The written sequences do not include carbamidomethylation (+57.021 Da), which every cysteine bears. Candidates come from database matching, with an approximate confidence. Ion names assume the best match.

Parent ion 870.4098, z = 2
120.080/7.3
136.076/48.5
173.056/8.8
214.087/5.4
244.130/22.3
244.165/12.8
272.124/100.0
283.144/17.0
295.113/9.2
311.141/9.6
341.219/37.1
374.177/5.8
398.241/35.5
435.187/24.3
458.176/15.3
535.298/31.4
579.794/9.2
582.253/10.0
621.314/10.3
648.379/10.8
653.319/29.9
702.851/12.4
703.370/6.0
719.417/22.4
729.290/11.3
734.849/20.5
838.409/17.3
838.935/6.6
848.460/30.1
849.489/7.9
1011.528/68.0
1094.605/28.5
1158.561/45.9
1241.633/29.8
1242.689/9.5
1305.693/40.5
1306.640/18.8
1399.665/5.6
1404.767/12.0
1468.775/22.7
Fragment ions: 120.080: immonium F, 136.076: immonium Y, 173.056: b2, 244.130: a3, 244.165: y2, 272.124: b3, 283.144: int(YF-CO), 295.113: int(FM[Oxidation]), 311.141: int(YF), 341.219: y3, 398.241: y4, 435.187: b4, 458.176: int(YFM[Oxidation]), 535.298: y5, 582.253: b5, 648.379: y6, 653.319: y11++, 702.851: y12-CH4SO++, 719.417: y7, 729.290: b6, 734.849: y12++, 838.409: p-CH4SO++, 848.460: y8, 1011.528: y9, 1158.561: y10, 1241.633: y11-CH4SO
Best match: DGVYFM[Oxidation]YEALHGPPK
Match confidence: near certain, 99%
PTMs: oxidation on M6; Calculated mass: 1738.8025 Da; Matched intensity: 78%; From protein: Adenylosuccinate synthetase isozyme 1 (ADSS1, Q8N142); Residues: 234-248; Observed mass: 1738.805 Da; Stretches of unproven order: D1-G2, P14-K15

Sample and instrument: Sample: Homo sapiens. Proteins were cut into peptides with trypsin. Fragmented by HCD.